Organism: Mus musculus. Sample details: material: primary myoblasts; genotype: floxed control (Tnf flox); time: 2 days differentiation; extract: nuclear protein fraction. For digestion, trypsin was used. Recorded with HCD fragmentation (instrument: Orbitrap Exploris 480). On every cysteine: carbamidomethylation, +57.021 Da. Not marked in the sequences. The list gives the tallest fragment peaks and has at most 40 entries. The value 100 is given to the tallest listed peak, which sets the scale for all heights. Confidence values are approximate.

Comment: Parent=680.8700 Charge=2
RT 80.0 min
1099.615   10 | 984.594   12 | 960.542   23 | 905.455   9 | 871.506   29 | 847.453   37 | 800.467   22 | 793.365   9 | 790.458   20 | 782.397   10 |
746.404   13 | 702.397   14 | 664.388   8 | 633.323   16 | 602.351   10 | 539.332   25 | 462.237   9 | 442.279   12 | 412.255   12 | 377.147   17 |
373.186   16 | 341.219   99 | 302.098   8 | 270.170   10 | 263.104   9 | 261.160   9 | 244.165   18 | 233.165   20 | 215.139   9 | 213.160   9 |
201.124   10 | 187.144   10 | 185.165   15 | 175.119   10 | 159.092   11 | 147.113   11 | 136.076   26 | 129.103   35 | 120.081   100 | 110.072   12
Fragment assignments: 120.081 [Imm-F], 341.219 [y3], 129.103 [y1-H2O], 871.506 [y8], 800.467 [y7], 244.165 [y2], 377.147 [b4], 984.594 [y9], 412.255 [y4], 147.113 [y1], 1099.615 [y10], 263.104 [FD internal]
Sequence: GGFDLAFQLAPPK, probability 99%
Modified residues: none
Explained intensity: 49%
Protein's organism: Mus musculus
Measured neutral mass: 1359.725 Da